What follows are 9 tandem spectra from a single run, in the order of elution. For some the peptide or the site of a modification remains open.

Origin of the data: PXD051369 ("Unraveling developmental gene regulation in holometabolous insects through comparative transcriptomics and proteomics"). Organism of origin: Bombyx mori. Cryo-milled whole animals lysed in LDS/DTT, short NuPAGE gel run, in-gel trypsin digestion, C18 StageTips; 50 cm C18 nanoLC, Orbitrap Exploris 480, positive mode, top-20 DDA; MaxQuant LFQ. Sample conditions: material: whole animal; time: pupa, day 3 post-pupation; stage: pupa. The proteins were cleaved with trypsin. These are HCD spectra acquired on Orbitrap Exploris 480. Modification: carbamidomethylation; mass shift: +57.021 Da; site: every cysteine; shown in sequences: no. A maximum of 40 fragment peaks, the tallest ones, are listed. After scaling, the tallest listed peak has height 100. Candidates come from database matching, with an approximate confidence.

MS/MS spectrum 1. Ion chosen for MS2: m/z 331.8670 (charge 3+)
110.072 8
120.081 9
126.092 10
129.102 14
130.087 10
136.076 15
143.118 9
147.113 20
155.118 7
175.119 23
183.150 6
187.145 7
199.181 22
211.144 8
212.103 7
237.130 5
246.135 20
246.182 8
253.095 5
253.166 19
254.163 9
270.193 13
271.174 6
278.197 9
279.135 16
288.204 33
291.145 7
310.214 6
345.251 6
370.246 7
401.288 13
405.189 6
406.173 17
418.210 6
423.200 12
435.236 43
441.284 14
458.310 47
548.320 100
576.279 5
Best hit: (+42.01)-KHDIGLIR
Probability correct: 0.85
Theoretical neutral mass: 992.5767 Da | Observed mass: 992.579 Da
Labelled peaks: immonium H at 110.072; a1 at 143.118; y1 at 175.119; b3²⁺ at 212.103; y2-H2O at 270.193; y2-NH3 at 271.174; y2 at 288.204; b2-NH3 at 291.145; y3 at 401.288; b3-H2O at 405.189; b3-NH3 at 406.173; b3 at 423.200; y4-NH3 at 441.284; y4 at 458.310; b5-NH3 at 576.279

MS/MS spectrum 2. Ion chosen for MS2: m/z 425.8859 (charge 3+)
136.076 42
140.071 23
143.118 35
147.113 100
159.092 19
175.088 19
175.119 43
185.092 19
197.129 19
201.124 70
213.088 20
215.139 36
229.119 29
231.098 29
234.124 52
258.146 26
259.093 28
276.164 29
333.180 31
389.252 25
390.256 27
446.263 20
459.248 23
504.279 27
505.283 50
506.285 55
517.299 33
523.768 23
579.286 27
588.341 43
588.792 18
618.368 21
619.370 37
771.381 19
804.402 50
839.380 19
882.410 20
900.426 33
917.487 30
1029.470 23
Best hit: VEEIGREWEK isolated at M+1
Probability correct: 0.85
Theoretical neutral mass: 1273.6303 Da | Observed mass: 1274.636 Da (M+1 peak)
Labelled peaks: y1 at 147.113; immonium W at 159.092; a2 at 201.124; b2 at 229.119; y2-H2O at 258.146; y7²⁺ at 459.248; y8²⁺ at 523.768; y9-H2O²⁺ at 579.286; y6 at 804.402; y7 at 917.487

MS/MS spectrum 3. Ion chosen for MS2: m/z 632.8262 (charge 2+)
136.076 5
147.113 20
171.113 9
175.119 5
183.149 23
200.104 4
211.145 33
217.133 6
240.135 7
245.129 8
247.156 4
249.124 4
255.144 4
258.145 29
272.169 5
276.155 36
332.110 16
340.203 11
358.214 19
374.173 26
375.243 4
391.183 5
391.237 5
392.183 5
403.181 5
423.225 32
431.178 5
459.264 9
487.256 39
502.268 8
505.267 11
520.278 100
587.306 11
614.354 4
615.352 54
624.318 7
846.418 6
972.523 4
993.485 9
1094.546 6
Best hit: (+42.01)-KTFGTTPVDEK
Probability correct: 0.90
Theoretical neutral mass: 1263.6347 Da | Observed mass: 1263.638 Da
Labelled peaks: y1 at 147.113; b1 at 171.113; y2-H2O at 258.145; y2 at 276.155; y3 at 391.183; a3 at 391.237; y5 at 587.306; p-NH3²⁺ at 624.318; y8 at 846.418; y9 at 993.485; y10 at 1094.546

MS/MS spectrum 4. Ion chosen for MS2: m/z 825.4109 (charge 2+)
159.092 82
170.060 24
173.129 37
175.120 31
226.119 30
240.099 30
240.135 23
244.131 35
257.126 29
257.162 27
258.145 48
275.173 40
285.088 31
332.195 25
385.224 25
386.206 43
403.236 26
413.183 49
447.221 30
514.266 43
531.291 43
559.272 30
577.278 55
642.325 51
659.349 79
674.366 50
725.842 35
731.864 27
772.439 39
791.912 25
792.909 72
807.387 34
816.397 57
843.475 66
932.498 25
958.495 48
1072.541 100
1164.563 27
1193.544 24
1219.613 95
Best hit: WDKFNDAIQQQQK isolated at M+1
Probability correct: 0.99
Theoretical neutral mass: 1647.8005 Da | Observed mass: 1648.807 Da (M+1 peak)
Labelled peaks: immonium W at 159.092; int. DK at 244.131; int. QQ at 257.126; y2-H2O at 257.162; y2-NH3 at 258.145; y2 at 275.173; y3-H2O at 385.224; y3-NH3 at 386.206; y3 at 403.236; b3-NH3 at 413.183; y4-NH3 at 514.266; y4 at 531.291; b4-H2O at 559.272; b4 at 577.278; y5-NH3 at 642.325; y5 at 659.349; y11²⁺ at 674.366; y12²⁺ at 731.864; y6 at 772.439; p-NH3²⁺ at 816.397; y7 at 843.475; y8 at 958.495; y9 at 1072.541; y10 at 1219.613

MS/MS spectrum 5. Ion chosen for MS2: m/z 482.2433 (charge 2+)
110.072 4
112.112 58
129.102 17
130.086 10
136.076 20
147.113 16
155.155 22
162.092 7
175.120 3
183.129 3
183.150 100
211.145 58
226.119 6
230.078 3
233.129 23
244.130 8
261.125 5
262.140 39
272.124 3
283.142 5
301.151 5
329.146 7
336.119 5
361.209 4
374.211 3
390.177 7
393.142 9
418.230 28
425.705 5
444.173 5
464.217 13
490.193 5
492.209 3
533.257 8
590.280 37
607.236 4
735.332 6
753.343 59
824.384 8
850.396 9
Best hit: (+26.02)-IAYGDGVDK
Probability correct: 0.80
Observed mass: 962.472 Da
Labelled peaks: a1 at 112.112; y1-H2O at 129.102; y1-NH3 at 130.086; immonium Y at 136.076; y1 at 147.113; a2 at 183.150; b2 at 211.145; int. GDG at 230.078; y2-H2O at 244.130; y2 at 262.140; int. DGV at 272.124; int. GDGV at 329.146; int. YGD at 336.119; y3 at 361.209; b3 at 374.211; int. YGDG at 393.142; y4 at 418.230; y5 at 533.257; y6 at 590.280; y7-H2O at 735.332; y7 at 753.343; y8 at 824.384

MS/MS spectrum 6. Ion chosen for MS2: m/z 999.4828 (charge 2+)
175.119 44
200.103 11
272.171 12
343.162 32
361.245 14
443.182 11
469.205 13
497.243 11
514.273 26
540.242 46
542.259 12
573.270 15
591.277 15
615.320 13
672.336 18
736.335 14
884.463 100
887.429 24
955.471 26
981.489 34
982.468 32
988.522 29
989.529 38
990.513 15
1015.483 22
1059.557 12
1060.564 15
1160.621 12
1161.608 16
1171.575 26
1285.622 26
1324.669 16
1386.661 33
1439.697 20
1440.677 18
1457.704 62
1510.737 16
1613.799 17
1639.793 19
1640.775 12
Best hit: NNKEADYTAPIYTPQNR isolated at M+3
Probability correct: 0.60
Alternative assignments: NN(+0.98)KEADYTAPIYTPQNR isolated at M+2 0.15; N(+0.98)NKEADYTAPIYTPQNR isolated at M+2 0.15
Observed mass: 1996.951 Da (M+3 peak)
Labelled peaks for the leading candidate: y1 at 175.119; b4-NH3 at 469.205; y4-NH3 at 497.243; y4 at 514.273; b5-NH3 at 540.242; y5 at 615.320; y8 at 988.522; y8 isotope at 989.529; y9 at 1059.557; y9 isotope at 1060.564

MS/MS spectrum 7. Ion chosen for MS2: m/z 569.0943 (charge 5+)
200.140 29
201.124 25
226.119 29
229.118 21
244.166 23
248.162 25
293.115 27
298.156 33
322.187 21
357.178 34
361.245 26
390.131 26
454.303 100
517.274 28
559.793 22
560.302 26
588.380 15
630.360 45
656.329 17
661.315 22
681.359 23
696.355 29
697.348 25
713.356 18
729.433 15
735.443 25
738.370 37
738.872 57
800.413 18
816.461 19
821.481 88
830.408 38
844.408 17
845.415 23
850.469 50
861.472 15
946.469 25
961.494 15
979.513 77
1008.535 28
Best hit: VEQLADVDALKPQIN(+0.98)GDAHIHEQTAK
Probability correct: 0.75
Observed mass: 2840.435 Da
Labelled peaks: y2-H2O at 200.140; a2 at 201.124; b2 at 229.118; int. AHI at 322.187; b3 at 357.178; b6 at 656.329; y12²⁺ at 661.315; y19³⁺ at 696.355; y6 at 713.356; b7-NH3 at 738.370; y15²⁺ at 830.408; y8-NH3 at 946.469

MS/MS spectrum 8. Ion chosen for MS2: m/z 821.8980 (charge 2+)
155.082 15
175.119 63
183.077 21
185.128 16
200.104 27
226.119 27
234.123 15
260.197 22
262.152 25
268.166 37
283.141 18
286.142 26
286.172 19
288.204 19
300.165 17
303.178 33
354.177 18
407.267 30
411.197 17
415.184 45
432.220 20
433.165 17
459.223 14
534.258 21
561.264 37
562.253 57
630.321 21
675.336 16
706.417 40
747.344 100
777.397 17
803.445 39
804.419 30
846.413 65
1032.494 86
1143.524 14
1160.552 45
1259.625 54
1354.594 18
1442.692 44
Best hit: AQGPQQWVWEEQR isolated at M+1
Probability correct: 0.99
Theoretical neutral mass: 1640.7696 Da | Observed mass: 1641.781 Da (M+1 peak)
Labelled peaks: int. GP at 155.082; y1 at 175.119; b2-NH3 at 183.077; b2 at 200.104; int. PQ at 226.119; int. QGP at 283.141; y2 at 303.178; b4 at 354.177; int. QGPQ at 411.197; y3 at 432.220; y4 at 561.264; y5 at 747.344; y6 at 846.413; y7 at 1032.494; y8-NH3 at 1143.524; y8 at 1160.552; y11 at 1442.692

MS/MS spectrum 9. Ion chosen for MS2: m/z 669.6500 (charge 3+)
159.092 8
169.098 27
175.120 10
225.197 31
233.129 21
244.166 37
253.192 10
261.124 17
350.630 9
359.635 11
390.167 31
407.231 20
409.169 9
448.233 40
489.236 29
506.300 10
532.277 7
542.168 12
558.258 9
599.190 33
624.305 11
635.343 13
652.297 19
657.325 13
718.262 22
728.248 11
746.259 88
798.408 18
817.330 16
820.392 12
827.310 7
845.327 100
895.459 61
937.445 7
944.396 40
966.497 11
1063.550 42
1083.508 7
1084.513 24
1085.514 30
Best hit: (+42.01)-SDCHGFVVPAPYEVYPK
Probability correct: 0.85
Theoretical neutral mass: 2005.9244 Da | Observed mass: 2005.928 Da
Labelled peaks: int. PA at 169.098; int. PY-CO at 233.129; y2 at 244.166; int. PY at 261.124; int. PYE at 390.167; y3 at 407.231; y7²⁺ at 448.233; int. PYEV at 489.236; y4 at 506.300; y9²⁺ at 532.277; b4 at 542.168; int. PAPYE at 558.258; b5 at 599.190; y5 at 635.343; int. PYEVY at 652.297; int. PAPYEV at 657.325; a6 at 718.262; b6-H2O at 728.248; b6 at 746.259; y6 at 798.408; a7 at 817.330; b7-H2O at 827.310; b7 at 845.327; y7 at 895.459; b8 at 944.396; y8 at 966.497; y9 at 1063.550